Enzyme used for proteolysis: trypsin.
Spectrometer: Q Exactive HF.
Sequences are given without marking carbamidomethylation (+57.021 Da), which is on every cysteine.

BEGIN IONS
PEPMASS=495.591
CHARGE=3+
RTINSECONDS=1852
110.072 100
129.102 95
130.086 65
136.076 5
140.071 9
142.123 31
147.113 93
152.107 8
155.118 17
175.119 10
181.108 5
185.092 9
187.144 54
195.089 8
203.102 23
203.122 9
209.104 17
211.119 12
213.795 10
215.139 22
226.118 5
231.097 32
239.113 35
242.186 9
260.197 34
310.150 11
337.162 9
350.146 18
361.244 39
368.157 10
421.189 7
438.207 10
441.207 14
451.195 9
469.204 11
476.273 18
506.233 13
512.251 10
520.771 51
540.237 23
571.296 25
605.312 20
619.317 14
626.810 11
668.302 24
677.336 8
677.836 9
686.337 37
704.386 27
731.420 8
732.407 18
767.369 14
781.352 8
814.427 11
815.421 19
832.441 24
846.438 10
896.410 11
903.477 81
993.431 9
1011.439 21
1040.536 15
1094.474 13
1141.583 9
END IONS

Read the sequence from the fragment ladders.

Precursor record: m/z 495.591 | charge 3+ | neutral mass 1483.751 Da.

y ions: C-terminus first, starting mass water plus a proton (19.018):
y1 147.113: +128.095 = K
y2 260.197: +113.084 = L/I
y3 361.244: +101.047 = T
y4 476.273: +115.029 = D
y5 605.312: +129.039 = E
y6 704.386: +99.074 = V
y7 832.441: +128.055 = Q
y8 903.477: +71.036 = A
y9 1040.536: +137.059 = H
y10 1141.583: +101.047 = T
MH+ exceeds the last y ion by 343.18, corresponding to a gap, not read here

Reading, N- to C-terminus: [343.18 Da]THAQVEDTLK (unresolved stretches are given as masses). Any L could be I.

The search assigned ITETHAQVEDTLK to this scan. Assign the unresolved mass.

- ITE: calculated 343.174, observed 343.18
Peptide mass: 1483.752 Da (calculated).

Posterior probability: 99%
Peak assignments:
  147.113 y1 +K
  260.197 y2 +L
  361.244 y3 +T
  476.273 y4 +D
  605.312 y5 +E
  704.386 y6 +V
  832.441 y7 +Q
  903.477 y8 +A
  1040.536 y9 +H
  520.771 y9 2+
  1141.583 y10 +T
  571.296 y10 2+
  686.337 y12 2+ +TE
  215.139 b2 +IT
  129.102 y1-H2O
  130.086 y1-NH3
  242.186 y2-H2O
  814.427 y7-H2O
  815.421 y7-NH3
  626.810 y11-H2O 2+
  677.336 y12-H2O 2+
  187.144 a2
  181.108 internal HA-CO
  203.102 internal TE-CO
  209.104 internal HA
  211.119 internal TH-CO
  231.097 internal TE
  239.113 internal TH
  310.150 internal THA
  337.162 internal HAQ
  350.146 internal ETH-H2O
  368.157 internal ETH
  438.207 internal THAQ
  469.204 internal TETH
  110.072 H immonium
  677.836 y12-H2O 2+ isotope